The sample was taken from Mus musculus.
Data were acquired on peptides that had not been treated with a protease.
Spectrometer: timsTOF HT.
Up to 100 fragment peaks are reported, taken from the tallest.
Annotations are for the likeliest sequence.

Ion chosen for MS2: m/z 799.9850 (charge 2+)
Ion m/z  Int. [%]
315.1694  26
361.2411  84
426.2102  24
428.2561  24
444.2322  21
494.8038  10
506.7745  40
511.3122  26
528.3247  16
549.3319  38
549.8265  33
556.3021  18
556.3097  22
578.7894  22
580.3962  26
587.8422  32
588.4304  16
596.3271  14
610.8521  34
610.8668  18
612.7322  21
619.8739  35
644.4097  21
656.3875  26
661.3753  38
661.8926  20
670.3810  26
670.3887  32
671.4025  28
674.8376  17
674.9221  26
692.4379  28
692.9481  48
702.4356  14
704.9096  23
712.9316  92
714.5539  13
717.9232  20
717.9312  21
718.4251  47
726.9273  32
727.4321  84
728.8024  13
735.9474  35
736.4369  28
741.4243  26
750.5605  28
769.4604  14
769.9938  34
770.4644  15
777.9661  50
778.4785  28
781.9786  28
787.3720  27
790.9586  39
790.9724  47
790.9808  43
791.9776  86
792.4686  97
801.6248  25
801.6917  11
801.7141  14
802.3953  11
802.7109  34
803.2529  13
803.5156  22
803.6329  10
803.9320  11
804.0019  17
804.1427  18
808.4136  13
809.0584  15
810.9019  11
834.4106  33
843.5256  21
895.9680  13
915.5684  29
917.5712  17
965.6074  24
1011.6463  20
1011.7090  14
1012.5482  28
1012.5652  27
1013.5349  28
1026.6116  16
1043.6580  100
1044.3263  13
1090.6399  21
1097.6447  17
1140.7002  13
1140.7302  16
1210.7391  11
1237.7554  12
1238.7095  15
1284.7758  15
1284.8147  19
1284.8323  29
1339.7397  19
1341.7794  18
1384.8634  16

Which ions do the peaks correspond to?
361.24 = y3 +TLK | 702.44 = y6 +DLL | 915.57 = y8 +GR | 1043.66 = y9 +K | 1284.81 = y11 +QL | 692.44 = y12++ +V | 315.17 = b3 +SQV | 556.31 = b5 +QL | 741.42 = b7 +KG | 1012.55 = b9 +RD | 506.77 = b9++ | 1238.71 = b11 +LL | 619.87 = b11++ | 670.39 = b12++ +T | 726.93 = b13++ +L | 1026.61 = y9-NH3 | 610.85 = b11-H2O++ | 661.38 = b12-H2O++ | 717.92 = b13-H2O++ | 718.43 = b13-NH3++ | 790.98 = p-H2O++

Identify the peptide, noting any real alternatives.
1) SQVQLKGRDLLTLK (almost certain)

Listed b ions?
b3, b5, b7, b9, b11, b12 and b13.

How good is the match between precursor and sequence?
m/z calculated: 799.9830. Resulting error: +2.4 ppm.

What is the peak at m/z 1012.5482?
You are looking at b9 at m/z 1012.5482, which corresponds to the first 9 residues (SQVQLKGRD), charge 1+.